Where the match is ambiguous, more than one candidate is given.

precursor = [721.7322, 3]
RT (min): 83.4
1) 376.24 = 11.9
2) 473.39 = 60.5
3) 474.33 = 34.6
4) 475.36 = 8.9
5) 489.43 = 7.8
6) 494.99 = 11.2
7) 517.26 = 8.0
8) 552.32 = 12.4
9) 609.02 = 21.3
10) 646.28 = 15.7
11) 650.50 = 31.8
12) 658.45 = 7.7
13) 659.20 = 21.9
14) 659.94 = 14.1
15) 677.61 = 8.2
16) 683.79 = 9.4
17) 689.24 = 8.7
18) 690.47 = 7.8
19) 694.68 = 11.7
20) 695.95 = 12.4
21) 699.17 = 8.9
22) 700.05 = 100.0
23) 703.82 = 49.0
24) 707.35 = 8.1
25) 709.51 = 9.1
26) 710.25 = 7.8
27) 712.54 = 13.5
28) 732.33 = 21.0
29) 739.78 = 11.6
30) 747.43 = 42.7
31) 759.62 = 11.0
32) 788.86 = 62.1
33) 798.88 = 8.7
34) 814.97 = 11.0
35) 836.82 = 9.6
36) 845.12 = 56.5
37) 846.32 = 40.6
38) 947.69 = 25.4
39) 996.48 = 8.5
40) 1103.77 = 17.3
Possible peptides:
* [TMT6plex]-TLFLGNLDITVTENDLR (confidence 0.90)
Bonds covered: 5 of 16
From protein: RNA-binding protein 15 (Rbm15, Q0VBL3)
Position in protein: 374-390
Protein's organism: Mus musculus
Precursor neutral mass: 2162.175 Da
Residues whose order the peaks leave open: T1-D8, T10-V11, N14-R17
Peaks accounted for: y4 = 517.26, y5 = 646.28, y6 = 747.43, y8 = 947.69, b8 = 1103.77, b8++ = 552.32, b9++ = 609.02, b12++ = 759.62, b10-H2O++ = 650.50, b11-H2O++ = 700.05, b13-H2O++ = 814.97

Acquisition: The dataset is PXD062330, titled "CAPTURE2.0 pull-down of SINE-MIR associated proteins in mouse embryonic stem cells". The sample derives from Mus musculus. Recorded for this sample: strain: embryonic stem cells; material: cells; extract: CAPTURE2.0 biotin pull-down (biotinylated dCas9 with MIR-targeting sgRNAs). The protease here was trypsin. Mass spectrometer Orbitrap Eclipse, fragmentation CID. Fragments were measured at unit resolution, so match them within 0.5 m/z.